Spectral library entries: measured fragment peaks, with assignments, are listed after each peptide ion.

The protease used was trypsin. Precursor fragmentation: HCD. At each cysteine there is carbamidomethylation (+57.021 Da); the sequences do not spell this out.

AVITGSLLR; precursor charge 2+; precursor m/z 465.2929
m=101.071 i=1, m=102.055 i=1, m=104.053 i=2,
m=110.071 i=8, m=120.081 i=5, m=129.102 i=7,
m=130.086 i=4, m=136.076 i=4, m=142.122 i=2,
m=143.118 i=55 (a2), m=147.113 i=7, m=148.508 i=2,
m=157.133 i=2, m=158.092 i=2 (y1-NH3), m=159.076 i=1 (TG internal),
m=159.091 i=2, m=166.061 i=1, m=171.113 i=32 (b2),
m=173.128 i=2 (SL-CO internal), m=175.119 i=11 (y1), m=178.316 i=5,
m=178.322 i=3, m=185.128 i=2, m=185.165 i=6 (VI-CO internal),
m=187.144 i=18 (IT-CO internal), m=197.128 i=2 (IT-H2O internal), m=199.180 i=2,
m=200.139 i=2, m=201.123 i=2 (SL internal), m=213.160 i=3 (VI internal),
m=215.139 i=11 (IT internal), m=217.137 i=1, m=223.155 i=1,
m=228.134 i=1, m=239.175 i=3, m=240.134 i=1 (GSL-H2O internal),
m=251.150 i=5, m=254.149 i=1, m=257.161 i=1,
m=258.144 i=1 (GSL internal), m=260.196 i=1, m=271.176 i=3 (y2-NH3),
m=284.196 i=5 (b3), m=288.203 i=2 (y2), m=317.218 i=2,
m=341.182 i=2, m=345.224 i=3, m=352.198 i=3,
m=357.718 i=7, m=359.192 i=2 (ITGS internal), m=371.234 i=3 (y7-H2O^2),
m=380.208 i=1, m=385.244 i=2 (b4), m=401.287 i=2 (y3),
m=419.240 i=2, m=444.282 i=1, m=454.265 i=2,
m=455.240 i=1, m=459.266 i=1, m=472.276 i=2,
m=488.319 i=6 (y4), m=540.328 i=1, m=545.340 i=50 (y5),
m=568.323 i=1, m=577.370 i=4, m=593.314 i=1,
m=602.360 i=3, m=604.366 i=2, m=606.337 i=2,
m=628.377 i=4 (y6-H2O), m=629.361 i=2 (y6-NH3), m=632.343 i=2,
m=641.855 i=2, m=646.387 i=100 (y6), m=656.371 i=3,
m=669.371 i=1, m=672.330 i=2, m=674.364 i=1,
m=687.414 i=2, m=714.428 i=5, m=717.402 i=2,
m=717.449 i=3, m=741.461 i=5 (y7-H2O), m=759.471 i=78 (y7),
m=803.370 i=1, m=815.460 i=2
Reliability: very strong

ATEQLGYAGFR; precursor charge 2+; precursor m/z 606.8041
m=120.081 i=1 (Imm-F), m=127.086 i=2, m=129.066 i=3 (AG internal),
m=129.102 i=10, m=136.076 i=4 (Imm-Y), m=145.097 i=8 (a2),
m=147.076 i=3, m=148.508 i=2, m=155.081 i=12 (b2-H2O),
m=173.092 i=9 (b2), m=173.128 i=1, m=175.119 i=6 (y1),
m=178.316 i=6, m=178.322 i=3, m=197.128 i=1,
m=198.087 i=1, m=199.180 i=2, m=203.102 i=3 (TE-CO internal),
m=212.103 i=1, m=213.087 i=3 (TE-H2O internal), m=214.155 i=2 (QL-CO internal),
m=216.098 i=2, m=230.113 i=2 (EQ-CO internal), m=231.097 i=3 (TE internal),
m=239.114 i=2, m=240.098 i=9 (EQ-H2O internal), m=240.170 i=2,
m=241.082 i=2, m=242.150 i=2 (QL internal), m=258.108 i=11 (EQ internal),
m=268.165 i=1, m=273.119 i=3, m=284.124 i=11 (b3-H2O),
m=301.150 i=1, m=302.134 i=3 (b3), m=303.177 i=10,
m=319.161 i=6, m=322.187 i=2 (y2), m=325.187 i=2,
m=331.166 i=1, m=341.145 i=2 (TEQ-H2O internal), m=343.124 i=1,
m=351.130 i=1, m=353.181 i=3 (EQL-H2O internal), m=359.156 i=5 (TEQ internal),
m=362.181 i=1 (y3-NH3), m=369.140 i=2, m=371.193 i=2 (EQL internal),
m=379.208 i=9 (y3), m=387.709 i=2, m=397.207 i=1,
m=410.203 i=3, m=412.182 i=4 (b4-H2O), m=417.213 i=1,
m=418.204 i=2, m=430.193 i=8 (b4), m=433.220 i=1 (y4-NH3),
m=447.235 i=6, m=450.245 i=18 (y4), m=472.240 i=2 (TEQL internal),
m=498.255 i=2, m=508.240 i=2, m=512.248 i=2 (y9-NH3^2),
m=515.282 i=2 (a5), m=525.266 i=4 (b5-H2O), m=533.231 i=3,
m=543.276 i=3 (b5), m=563.330 i=2, m=594.303 i=2,
m=597.797 i=1 (precursor-H2O^2), m=600.301 i=2 (b6), m=600.636 i=3,
m=600.970 i=2, m=613.308 i=13 (y5), m=635.294 i=1,
m=653.303 i=2 (y6-NH3), m=661.326 i=3, m=670.330 i=100 (y6),
m=739.363 i=1, m=748.861 i=2, m=766.372 i=2,
m=766.872 i=3, m=774.410 i=3, m=783.414 i=52 (y7),
m=823.412 i=2, m=826.318 i=1, m=829.477 i=2,
m=840.408 i=4, m=844.378 i=1, m=893.465 i=2,
m=894.446 i=9 (y8-NH3), m=911.471 i=28 (y8), m=915.501 i=2,
m=960.473 i=2, m=996.491 i=1, m=1005.478 i=2,
m=1022.504 i=3 (y9-H2O), m=1023.495 i=3 (y9-NH3), m=1040.514 i=19 (y9),
m=1074.515 i=2
Reliability: very strong

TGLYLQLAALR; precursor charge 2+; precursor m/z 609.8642
m=120.081 i=14, m=129.066 i=2, m=129.102 i=20,
m=131.081 i=3 (a2), m=133.043 i=3, m=136.075 i=20 (Imm-Y),
m=143.118 i=2 (GL-CO internal), m=147.113 i=4, m=148.507 i=3,
m=159.076 i=15 (b2), m=171.113 i=3 (GL internal), m=173.128 i=5,
m=175.119 i=17 (y1), m=178.064 i=2, m=178.317 i=18,
m=178.323 i=3, m=199.180 i=4, m=201.123 i=5,
m=205.097 i=5, m=215.139 i=3, m=226.155 i=2,
m=227.139 i=10, m=227.175 i=4, m=228.134 i=4,
m=229.118 i=3, m=233.165 i=4, m=242.150 i=5 (LQ internal),
m=242.186 i=8, m=244.092 i=7, m=244.165 i=13 (a3),
m=249.159 i=12 (LY-CO internal), m=254.149 i=4 (b3-H2O), m=272.160 i=43 (b3),
m=274.121 i=2, m=277.154 i=9 (LY internal), m=288.203 i=6 (y2),
m=289.096 i=3, m=315.202 i=4, m=318.181 i=9,
m=322.139 i=2, m=329.182 i=6, m=334.176 i=3 (GLY internal),
m=340.222 i=3, m=345.224 i=6, m=355.069 i=3,
m=357.176 i=7, m=357.249 i=2, m=359.240 i=13 (y3),
m=385.207 i=3, m=385.244 i=2, m=390.202 i=4,
m=405.213 i=3 (YLQ internal), m=407.228 i=11 (a4), m=417.212 i=3 (b4-H2O),
m=430.277 i=26 (y4), m=435.223 i=11 (b4), m=442.266 i=3,
m=446.271 i=10, m=462.271 i=5, m=470.260 i=4,
m=485.308 i=2, m=503.285 i=3, m=520.312 i=5 (a5),
m=530.297 i=3 (b5-H2O), m=542.329 i=14, m=543.361 i=38 (y5),
m=547.319 i=2, m=548.308 i=4 (b5), m=559.355 i=6,
m=592.283 i=2, m=600.857 i=3 (precursor-H2O^2), m=622.303 i=3,
m=653.408 i=4, m=654.392 i=6 (y6-NH3), m=655.412 i=4,
m=658.355 i=2 (b6-H2O), m=671.419 i=81 (y6), m=673.398 i=10,
m=721.368 i=2, m=767.476 i=3 (y7-NH3), m=770.414 i=2,
m=784.503 i=100 (y7), m=787.441 i=31, m=806.425 i=2,
m=827.460 i=9, m=833.455 i=2, m=834.453 i=3,
m=900.525 i=28, m=911.494 i=2, m=930.539 i=4 (y8-NH3),
m=947.565 i=86 (y8), m=949.480 i=14, m=955.518 i=7,
m=957.493 i=5, m=1013.609 i=3, m=1060.649 i=7 (y9),
m=1062.565 i=2, m=1066.552 i=3, m=1070.628 i=6,
m=1117.670 i=3 (y10)
Reliability: very strong